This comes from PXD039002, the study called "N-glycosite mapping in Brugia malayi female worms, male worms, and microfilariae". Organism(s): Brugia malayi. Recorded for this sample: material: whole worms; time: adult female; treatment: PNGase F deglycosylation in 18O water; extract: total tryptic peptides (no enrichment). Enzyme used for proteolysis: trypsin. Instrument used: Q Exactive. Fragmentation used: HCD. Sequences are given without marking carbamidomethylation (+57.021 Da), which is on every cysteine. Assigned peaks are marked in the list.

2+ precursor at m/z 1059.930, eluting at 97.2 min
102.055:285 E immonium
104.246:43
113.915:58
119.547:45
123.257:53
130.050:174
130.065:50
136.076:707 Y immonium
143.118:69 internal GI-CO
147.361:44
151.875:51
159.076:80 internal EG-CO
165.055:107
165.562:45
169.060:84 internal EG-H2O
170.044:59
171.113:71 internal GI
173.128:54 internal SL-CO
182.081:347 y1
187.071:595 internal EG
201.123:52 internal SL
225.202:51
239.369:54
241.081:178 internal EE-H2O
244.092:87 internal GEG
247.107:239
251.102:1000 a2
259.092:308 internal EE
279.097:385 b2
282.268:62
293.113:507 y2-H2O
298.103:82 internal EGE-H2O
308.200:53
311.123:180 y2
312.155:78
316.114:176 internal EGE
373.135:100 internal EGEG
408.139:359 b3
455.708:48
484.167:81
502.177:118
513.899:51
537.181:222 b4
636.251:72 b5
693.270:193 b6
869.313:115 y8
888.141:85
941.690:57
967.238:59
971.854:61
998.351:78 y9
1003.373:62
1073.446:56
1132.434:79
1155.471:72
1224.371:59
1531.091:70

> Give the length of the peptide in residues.
19 residues in total.

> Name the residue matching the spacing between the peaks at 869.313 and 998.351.
A residue mass of 129.043, that of glutamate (E), matches the observed gap of 129.038.

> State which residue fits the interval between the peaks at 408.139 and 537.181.
Measured gap 129.042 versus residue mass 129.043: a match to glutamate (E).

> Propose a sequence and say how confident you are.
DYEEVGIDSLEGEGEGEEY
Confidence in the match: 0.99

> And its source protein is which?
Tubulin alpha chain (Bm2748, A0A4E9EU60), residues 430 to 448.

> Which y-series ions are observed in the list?
y1, y2, y8 and y9.

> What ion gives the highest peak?
That peak, m/z 251.102, is a2: the first 2 residues (DY), charge 1+, minus CO.